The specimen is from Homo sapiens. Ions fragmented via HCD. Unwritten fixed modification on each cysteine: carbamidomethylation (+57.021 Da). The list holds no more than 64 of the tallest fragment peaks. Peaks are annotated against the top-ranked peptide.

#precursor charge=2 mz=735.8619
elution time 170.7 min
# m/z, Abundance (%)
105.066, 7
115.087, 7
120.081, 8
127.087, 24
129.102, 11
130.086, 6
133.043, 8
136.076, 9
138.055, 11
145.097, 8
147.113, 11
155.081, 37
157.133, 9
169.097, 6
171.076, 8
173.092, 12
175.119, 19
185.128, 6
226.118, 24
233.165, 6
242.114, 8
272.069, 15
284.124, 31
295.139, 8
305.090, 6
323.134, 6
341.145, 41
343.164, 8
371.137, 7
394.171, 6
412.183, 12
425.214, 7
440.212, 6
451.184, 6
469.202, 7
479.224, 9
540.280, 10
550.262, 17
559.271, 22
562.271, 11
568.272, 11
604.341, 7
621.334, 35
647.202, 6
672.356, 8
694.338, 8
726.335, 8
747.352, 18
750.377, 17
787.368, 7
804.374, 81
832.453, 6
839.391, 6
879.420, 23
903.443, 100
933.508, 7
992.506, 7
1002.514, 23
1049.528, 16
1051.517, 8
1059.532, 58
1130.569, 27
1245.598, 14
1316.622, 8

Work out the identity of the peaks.
127.087: a2; 155.081: b2; 169.097: PA internal; 175.119: y1; 226.118: b3; 284.124: PAD internal; 323.134: b4-18; 341.145: b4; 394.171: b5-18; 412.183: b5; 469.202: b6; 540.280: a7; 550.262: b7-18; 562.271: y4; 568.272: b7; 747.352: y6; 804.374: y7; 903.443: y8; 1002.514: y9; 1059.532: y10; 1130.569: y11; 1245.598: y12; 1316.622: y13

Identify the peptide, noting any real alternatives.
{"GPADAGVVGGQSWNR": "90%"}
Likely interfering peptide: ATSCGLEEPVSYR, 2+, precursor 734.84. Ions: 173.092: b2; 425.214: y3; 621.334: y5; 750.377: y6; 879.420: y7; 992.506: y8; 1049.528: y9